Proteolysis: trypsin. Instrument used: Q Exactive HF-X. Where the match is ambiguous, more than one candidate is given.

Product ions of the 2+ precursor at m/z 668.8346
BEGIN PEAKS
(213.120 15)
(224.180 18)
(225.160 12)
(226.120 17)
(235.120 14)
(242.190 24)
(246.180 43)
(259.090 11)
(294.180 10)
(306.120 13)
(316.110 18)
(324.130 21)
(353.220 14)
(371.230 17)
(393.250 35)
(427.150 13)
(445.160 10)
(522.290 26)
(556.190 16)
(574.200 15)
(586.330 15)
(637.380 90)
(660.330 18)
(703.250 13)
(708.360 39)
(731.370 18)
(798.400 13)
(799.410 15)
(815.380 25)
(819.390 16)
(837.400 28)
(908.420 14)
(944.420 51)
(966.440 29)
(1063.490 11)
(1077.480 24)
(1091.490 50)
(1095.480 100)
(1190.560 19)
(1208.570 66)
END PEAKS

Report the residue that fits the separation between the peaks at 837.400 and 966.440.
A residue mass of 129.043, that of glutamate (E), matches the observed gap of 129.040.

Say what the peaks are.
1095.480 y9
1208.570 y10
944.420 b8
1091.490 b9
246.180 y2
708.360 y6
393.250 y3
966.440 y8
837.400 y7
522.290 y4
815.380 b7
242.190 b2
1077.480 y9-H2O
1190.560 b10
224.180 b2-H2O
660.330 parent-NH3++
371.230 b3
819.390 y7-H2O
353.220 b3-H2O
225.160 b2-NH3
1063.490 a9
445.160 int(EEEG)

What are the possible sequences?
KLEEEGEEFVK (99%)

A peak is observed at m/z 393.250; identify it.
You are looking at y3 at m/z 393.250, which corresponds to the last 3 residues (FVK), charge 1+.

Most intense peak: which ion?
m/z 1095.480 = y9; the last 9 residues (EEEGEEFVK), charge 1+.